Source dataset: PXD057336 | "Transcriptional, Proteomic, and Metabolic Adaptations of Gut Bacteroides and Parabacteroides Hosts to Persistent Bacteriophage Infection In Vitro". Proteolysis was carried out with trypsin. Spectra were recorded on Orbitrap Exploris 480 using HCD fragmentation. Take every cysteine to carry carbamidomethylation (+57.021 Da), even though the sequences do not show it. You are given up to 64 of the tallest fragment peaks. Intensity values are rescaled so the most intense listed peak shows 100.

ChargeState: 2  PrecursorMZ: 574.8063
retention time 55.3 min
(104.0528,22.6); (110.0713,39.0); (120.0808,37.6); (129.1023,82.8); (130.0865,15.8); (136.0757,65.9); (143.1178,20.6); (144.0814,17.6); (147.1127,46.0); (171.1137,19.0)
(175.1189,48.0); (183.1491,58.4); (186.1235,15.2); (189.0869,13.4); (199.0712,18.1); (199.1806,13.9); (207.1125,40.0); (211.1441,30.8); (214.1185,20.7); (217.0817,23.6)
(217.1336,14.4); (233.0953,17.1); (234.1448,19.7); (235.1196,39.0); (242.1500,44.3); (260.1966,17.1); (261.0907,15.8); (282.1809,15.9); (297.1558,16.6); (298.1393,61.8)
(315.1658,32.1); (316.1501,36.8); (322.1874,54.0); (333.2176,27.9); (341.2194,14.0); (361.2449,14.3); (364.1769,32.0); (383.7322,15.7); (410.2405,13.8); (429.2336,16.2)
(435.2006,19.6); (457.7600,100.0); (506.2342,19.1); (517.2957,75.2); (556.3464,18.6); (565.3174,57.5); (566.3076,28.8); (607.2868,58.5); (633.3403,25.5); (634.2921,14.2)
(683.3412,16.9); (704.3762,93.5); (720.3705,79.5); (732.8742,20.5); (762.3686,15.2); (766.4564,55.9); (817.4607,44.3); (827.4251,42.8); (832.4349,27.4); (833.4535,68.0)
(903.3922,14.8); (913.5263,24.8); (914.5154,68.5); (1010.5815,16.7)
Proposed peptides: {"DTVILTAGCAK": "fairly high"}
Modified residues: only the fixed ones
Formula: C48H85N13O17S
Mass error: +6.4 ppm
Neutral mass: 1147.598 Da
Peaks accounted for: y1 at 147.1127; y4 at 435.2006; y5 at 506.2342; y6 at 607.2868; y7 at 720.3705; y8 at 833.4535; b2 at 217.0817; b3 at 316.1501; b4 at 429.2336; y1-H2O at 129.1023; y1-NH3 at 130.0865; y9-H2O at 914.5154; y9-H2O 2+ at 457.7600; b2-H2O at 199.0712; b3-H2O at 298.1393; a2 at 189.0869